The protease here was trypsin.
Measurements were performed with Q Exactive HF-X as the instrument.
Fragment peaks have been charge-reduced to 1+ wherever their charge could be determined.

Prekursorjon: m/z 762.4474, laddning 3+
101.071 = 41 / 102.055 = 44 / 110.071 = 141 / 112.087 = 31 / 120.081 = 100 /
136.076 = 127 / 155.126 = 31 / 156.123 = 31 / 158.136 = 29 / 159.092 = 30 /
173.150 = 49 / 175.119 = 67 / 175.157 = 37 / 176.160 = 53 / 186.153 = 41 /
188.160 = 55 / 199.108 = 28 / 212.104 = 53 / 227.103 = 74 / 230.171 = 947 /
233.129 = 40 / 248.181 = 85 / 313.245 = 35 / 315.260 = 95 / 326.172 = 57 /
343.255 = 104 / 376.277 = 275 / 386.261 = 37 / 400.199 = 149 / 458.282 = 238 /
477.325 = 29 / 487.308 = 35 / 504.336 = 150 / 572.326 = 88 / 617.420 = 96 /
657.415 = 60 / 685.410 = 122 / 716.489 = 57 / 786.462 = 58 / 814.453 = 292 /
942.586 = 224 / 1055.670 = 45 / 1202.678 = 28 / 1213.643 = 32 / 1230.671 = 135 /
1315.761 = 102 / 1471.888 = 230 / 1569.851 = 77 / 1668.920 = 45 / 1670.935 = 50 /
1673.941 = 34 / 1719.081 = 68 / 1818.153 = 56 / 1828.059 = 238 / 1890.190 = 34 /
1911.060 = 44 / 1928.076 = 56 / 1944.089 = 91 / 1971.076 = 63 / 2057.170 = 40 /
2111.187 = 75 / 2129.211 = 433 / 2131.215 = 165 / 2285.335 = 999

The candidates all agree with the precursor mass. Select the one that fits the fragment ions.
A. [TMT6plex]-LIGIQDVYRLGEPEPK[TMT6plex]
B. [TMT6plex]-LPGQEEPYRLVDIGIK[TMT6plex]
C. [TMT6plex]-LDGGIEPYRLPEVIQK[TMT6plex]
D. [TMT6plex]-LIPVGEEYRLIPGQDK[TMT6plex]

C, peptide [TMT6plex]-LDGGIEPYRLPEVIQK[TMT6plex]. b and y ions matched in the spectrum: 2 for A, 2 for B, 16 for C and 2 for D.

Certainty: very strong
Interpreted peaks: 376.277 y1; 504.336 y2; 617.420 y3; 716.489 y4; 942.586 y6; 1055.670 y7; 1471.888 y10; 1828.059 y14; 343.255 b1; 458.282 b2; 572.326 b4; 685.410 b5; 814.453 b6; 1230.671 b9; 1569.851 b12; 1668.920 b13; 1213.643 b9-NH3; 315.260 a1; 487.308 a3; 657.415 a5; 786.462 a6; 1202.678 a9; 2285.335 prec; 326.172 int(PEV); 101.071 immonium Q; 102.055 immonium E; 112.087 immonium R-NH3; 136.076 immonium Y; 230.171 intact tag